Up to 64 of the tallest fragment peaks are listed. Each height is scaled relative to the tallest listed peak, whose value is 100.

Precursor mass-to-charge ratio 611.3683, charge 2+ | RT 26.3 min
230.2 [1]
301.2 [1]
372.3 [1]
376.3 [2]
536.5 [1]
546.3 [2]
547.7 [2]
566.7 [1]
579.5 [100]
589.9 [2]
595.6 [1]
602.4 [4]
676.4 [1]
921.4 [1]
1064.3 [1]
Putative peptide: (+229.16)-AVM(+15.99)EGIK(+229.16)
ID confidence: very likely
Chemical formula: C48[13C]8H98N10[15N]2O15S; Theoretical neutral mass: 1220.7204 Da; Precursor mass error: +1.3 ppm; Explained intensity: 8%; Cleavages seen: 3 of 6; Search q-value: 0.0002; From protein: CAP-Gly domain-containing linker protein 2 (CLIP2, Q9UDT6); Organism: Homo sapiens; Order not shown by the fragments: V2-E4, G5-I6
What each peak is: [(301.2, "b1+"), (372.3, "a2+"), (376.3, "y1+"), (602.4, "parent-H2O++"), (676.4, "b4+")]

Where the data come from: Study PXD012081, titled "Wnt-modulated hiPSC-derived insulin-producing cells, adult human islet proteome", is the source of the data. This sample is of Homo sapiens origin. Conditions of this sample: run type: fraction series; material: hiPSC-derived pancreatic endocrine cells and adult pancreatic islets (mixed in TMT pool); extract: basic pH reversed-phase peptide fraction. Protease for the digest: trypsin. Fragment spectra were generated by CID and measured on Orbitrap Fusion. Low-resolution MS/MS; allow 0.5 m/z on fragment masses.